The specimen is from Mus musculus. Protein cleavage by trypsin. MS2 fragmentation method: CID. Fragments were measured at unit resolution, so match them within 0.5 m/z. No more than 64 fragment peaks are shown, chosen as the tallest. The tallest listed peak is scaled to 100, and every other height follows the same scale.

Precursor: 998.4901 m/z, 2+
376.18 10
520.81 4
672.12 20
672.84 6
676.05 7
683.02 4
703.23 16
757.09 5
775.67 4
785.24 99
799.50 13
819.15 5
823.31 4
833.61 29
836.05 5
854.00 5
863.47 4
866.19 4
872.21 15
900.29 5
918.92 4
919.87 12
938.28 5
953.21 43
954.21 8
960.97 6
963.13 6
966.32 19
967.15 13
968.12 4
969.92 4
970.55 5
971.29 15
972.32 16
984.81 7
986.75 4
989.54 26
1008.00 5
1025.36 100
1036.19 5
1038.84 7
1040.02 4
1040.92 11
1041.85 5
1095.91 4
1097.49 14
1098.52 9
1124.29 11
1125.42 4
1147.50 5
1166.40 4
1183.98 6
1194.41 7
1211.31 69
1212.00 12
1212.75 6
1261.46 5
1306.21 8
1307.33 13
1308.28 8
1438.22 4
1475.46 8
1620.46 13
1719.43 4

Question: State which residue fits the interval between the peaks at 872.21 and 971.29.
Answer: The step is 99.08; valine (V) has residue mass 99.07 and matches it.

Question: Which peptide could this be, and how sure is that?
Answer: [TMT6plex]-GAYC[Trioxidation]LSVSDFDNAK[TMT6plex] - 90%

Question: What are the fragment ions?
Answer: 376.18 [y1] | 676.05 [y4] | 823.31 [y5] | 938.28 [y6] | 1025.36 [y7] | 1124.29 [y8] | 1211.31 [y9] | 1475.46 [y11] | 672.12 [b4] | 785.24 [b5] | 872.21 [b6] | 971.29 [b7] | 1620.46 [b13] | 1194.41 [y9-NH3] | 953.21 [b7-H2O] | 757.09 [a5] | 989.54 [parent-H2O++] | 954.21 [b7-H2O isotope] | 1125.42 [y8 isotope]

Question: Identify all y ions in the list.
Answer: y1, y4, y5, y6, y7, y8, y9 and y11.

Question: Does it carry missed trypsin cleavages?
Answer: None were missed.